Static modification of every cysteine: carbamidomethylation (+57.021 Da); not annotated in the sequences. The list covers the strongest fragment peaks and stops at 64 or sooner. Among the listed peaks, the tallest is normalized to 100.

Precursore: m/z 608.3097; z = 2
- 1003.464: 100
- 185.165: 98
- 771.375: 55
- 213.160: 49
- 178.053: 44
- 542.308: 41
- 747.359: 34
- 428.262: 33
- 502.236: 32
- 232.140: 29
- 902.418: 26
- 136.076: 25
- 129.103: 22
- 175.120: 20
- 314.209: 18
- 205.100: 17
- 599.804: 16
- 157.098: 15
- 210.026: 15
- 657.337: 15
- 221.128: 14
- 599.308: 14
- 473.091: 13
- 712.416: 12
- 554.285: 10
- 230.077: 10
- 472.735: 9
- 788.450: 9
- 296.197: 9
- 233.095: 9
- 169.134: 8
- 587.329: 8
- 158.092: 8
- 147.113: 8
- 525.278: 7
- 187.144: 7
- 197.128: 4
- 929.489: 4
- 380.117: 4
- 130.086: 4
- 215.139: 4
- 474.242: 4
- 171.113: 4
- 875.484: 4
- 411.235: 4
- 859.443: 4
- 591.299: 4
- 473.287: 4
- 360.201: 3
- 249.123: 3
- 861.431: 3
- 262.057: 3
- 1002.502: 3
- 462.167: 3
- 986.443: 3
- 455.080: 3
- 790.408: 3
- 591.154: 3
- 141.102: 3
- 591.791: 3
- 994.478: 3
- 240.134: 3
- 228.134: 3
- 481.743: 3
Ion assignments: 175.120 y1 +R, 232.140 y2 +G, 428.262 y4 +PV, 542.308 y5 +N, 657.337 y6 +D, 771.375 y7 +N, 902.418 y8 +M, 1003.464 y9 +T, 502.236 y9^2, 213.160 b2 +VI, 314.209 b3 +T, 158.092 y1-NH3, 411.235 y4-NH3, 525.278 y5-NH3, 986.443 y9-NH3, 296.197 b3-H2O, 185.165 a2, 599.308 prec-H2O^2, 599.804 prec-NH3^2, 129.103 VG-CO internal, 157.098 VG internal, 169.134 PV-CO internal, 187.144 IT-CO internal, 197.128 PV internal, 205.100 TM-CO internal, 215.139 IT internal, 230.077 ND internal, 233.095 TM internal, 462.167 TMND internal
Possible sequences:
- VITMNDNPVGR | 0.99
Modifications: none | Elemental formula: C50H86N16O17S | Calculated monoisotopic mass: 1214.6078 Da | Precursor error: -2.4 ppm | Matched intensity: 71% | Cleavages seen: 8 of 10 | Protein match: Peroxiredoxin-4 (prdx4, Q555L5) | Position in protein: 200-210 | Precursor neutral mass: 1214.605 Da

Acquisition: The specimen is from Dictyostelium discoideum. The protease used was trypsin. The peptide ions were fragmented by HCD; the mass spectrometer was Q Exactive Plus.